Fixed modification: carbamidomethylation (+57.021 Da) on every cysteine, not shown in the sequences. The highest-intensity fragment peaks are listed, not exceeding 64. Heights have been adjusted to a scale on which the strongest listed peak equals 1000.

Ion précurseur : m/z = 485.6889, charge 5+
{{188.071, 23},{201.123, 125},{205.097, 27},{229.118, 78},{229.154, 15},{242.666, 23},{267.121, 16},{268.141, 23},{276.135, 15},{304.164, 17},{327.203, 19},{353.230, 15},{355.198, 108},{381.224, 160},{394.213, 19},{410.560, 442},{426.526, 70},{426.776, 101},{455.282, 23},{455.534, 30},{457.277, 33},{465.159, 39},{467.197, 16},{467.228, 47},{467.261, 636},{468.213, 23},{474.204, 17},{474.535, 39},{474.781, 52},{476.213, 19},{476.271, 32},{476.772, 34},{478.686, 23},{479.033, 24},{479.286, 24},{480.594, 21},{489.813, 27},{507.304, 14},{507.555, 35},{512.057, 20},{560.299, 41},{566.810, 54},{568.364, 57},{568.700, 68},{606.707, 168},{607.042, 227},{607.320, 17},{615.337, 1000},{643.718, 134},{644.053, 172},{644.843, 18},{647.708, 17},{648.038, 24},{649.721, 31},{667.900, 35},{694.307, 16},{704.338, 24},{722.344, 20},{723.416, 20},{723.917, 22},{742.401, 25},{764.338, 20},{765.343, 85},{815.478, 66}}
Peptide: [-17.0265]-QRLPEDLQPRLRDKLVPRVL
Estimated confidence: fairly confident, 90%
Other contenders: nothing close
PTMs: cyclisation to pyroglutamate on the N-terminus; Formula: C108H186N34O29; Calculated mass: 2423.4125 Da; Precursor error: -1.8 ppm; Bond coverage: 6 of 19; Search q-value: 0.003; Protein: Guanine nucleotide-binding protein subunit beta-like protein (CHLRE_12g495650v5, A0A2K3D224); Location: 160-179; Residues whose order the peaks leave open: Q1-R2, L7-V16, P17-L20
What each peak is: 607.042 (y15^3+ isotope); 606.707 (y15^3+); 381.224 (b3); 568.700 (y14^3+ isotope); 568.364 (y14^3+); 649.721 (y16^3+); 648.038 (b16^3+ isotope); 704.338 (b6-H2O); 242.666 (y4^2+); 268.141 (b2); 722.344 (b6); 304.164 (b5^2+); 607.320 (b5); 647.708 (b16^3+); 353.230 (a3)

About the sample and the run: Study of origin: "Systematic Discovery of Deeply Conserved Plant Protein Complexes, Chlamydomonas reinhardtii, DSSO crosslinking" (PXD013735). Species of origin: Chlamydomonas reinhardtii. Experimental condition: run type: fraction series; strain: UTEX 90; material: whole-cell native extract; treatment: DSSO crosslinking (0.5 mM, 1 hour); extract: size exclusion chromatography fraction of native extract; fraction: SEC fraction 14. Enzyme used for proteolysis: chymotrypsin. Instrument and fragmentation method: Orbitrap Fusion Lumos, CID.